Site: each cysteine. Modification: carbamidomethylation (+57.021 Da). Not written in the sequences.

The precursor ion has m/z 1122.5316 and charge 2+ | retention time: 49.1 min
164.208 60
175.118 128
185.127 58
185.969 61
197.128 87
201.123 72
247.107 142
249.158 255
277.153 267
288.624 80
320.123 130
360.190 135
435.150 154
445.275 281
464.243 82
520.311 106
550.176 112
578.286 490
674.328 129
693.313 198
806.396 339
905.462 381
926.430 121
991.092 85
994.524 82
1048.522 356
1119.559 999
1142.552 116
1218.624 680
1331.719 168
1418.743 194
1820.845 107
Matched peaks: 175.118 [y1 +R], 464.243 [y4 +TTS], 578.286 [y5 +N], 693.313 [y6 +D], 806.396 [y7 +I], 905.462 [y8 +V], 1048.522 [y9 +E[+14.0157]], 1119.559 [y10 +A], 1218.624 [y11 +V], 1331.719 [y12 +L], 1418.743 [y13 +S], 1820.845 [y17], 277.153 [b2 +LY], 249.158 [a2], 201.123 [internal SL], 320.123 [internal FGD], 435.150 [internal FGDD]
Top candidate: LYFGDDDSLVAE[+14.0157]VIDNTTSR
Probability: 90%
PTMs: methylation on E12 | Chemical formula: C97H150N24O37 | Backbone bonds with an ion: 13 of 19 | Source protein: S-adenosylmethionine:tRNA ribosyltransferase-isomerase (queA, A5FMM5) | Residues the ladder does not order: L1-Y2, G4-D7, T17-S19

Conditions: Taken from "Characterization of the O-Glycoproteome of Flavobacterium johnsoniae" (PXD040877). Organism(s): Flavobacterium johnsoniae UW101. Recorded for this sample: strain: UW101; material: soluble fraction; extract: SDS-PAGE gel bands, trypsin digest. Protease for the digest: trypsin. For these measurements the instrument was Orbitrap Fusion Lumos.